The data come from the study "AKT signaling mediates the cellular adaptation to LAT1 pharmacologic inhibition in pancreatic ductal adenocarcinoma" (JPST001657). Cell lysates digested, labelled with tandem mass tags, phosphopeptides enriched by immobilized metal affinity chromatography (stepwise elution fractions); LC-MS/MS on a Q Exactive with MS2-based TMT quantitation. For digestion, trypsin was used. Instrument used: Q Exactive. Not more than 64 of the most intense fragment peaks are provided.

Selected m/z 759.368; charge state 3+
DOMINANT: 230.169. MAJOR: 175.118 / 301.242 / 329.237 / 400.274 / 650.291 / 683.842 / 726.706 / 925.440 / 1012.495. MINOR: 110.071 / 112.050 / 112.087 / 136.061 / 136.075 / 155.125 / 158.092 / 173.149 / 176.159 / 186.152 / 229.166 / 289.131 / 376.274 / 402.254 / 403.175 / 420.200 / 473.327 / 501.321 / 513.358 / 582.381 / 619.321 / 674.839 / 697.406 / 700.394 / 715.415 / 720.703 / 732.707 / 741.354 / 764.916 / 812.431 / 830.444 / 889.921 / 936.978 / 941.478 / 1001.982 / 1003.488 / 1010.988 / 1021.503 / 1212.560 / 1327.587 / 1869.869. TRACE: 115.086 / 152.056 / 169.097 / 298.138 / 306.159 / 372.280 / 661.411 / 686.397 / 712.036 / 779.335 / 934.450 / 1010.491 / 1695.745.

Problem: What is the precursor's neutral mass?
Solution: 2275.082 Da, where the mass equals 3 times (m/z − 1.00728).

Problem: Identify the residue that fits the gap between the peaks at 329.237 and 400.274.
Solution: Peak-to-peak difference 71.037; matches alanine (A), residue mass 71.037.

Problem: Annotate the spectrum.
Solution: y1 (175.118), y2 (306.159), y3 (420.200), y5 (650.291), y6 (779.335), y8++ (619.321), y9++ (683.842), y10++ (741.354), b1 (329.237), b2 (400.274), b3 (513.358), y1-NH3 (158.092), y2-NH3 (289.131), y3-NH3 (403.175), y9-H2O++ (674.839), y13-H3PO4++ (889.921), y14-H3PO4++ (925.440), b4-H3PO4 (582.381), b5-H3PO4 (697.406), b6-H3PO4 (812.431), b7-H3PO4 (941.478), b9-H3PO4++ (700.394), b10-H3PO4++ (764.916), b13-H3PO4++ (936.978), a1 (301.242), a2 (372.280), prec-H3PO4+++ (726.706), R-NH3 immonium (112.087), intact tag (230.169)

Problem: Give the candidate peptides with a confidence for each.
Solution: [+229.1629]-VALS[+79.9663]DDETK[+229.1629]ETENMR [secure, 99%]

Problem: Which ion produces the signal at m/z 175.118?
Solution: That peak, m/z 175.118, is y1: the last residue (R), charge 1+.

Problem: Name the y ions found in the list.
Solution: y1, y2, y3, y5, y6, y8, y9 and y10.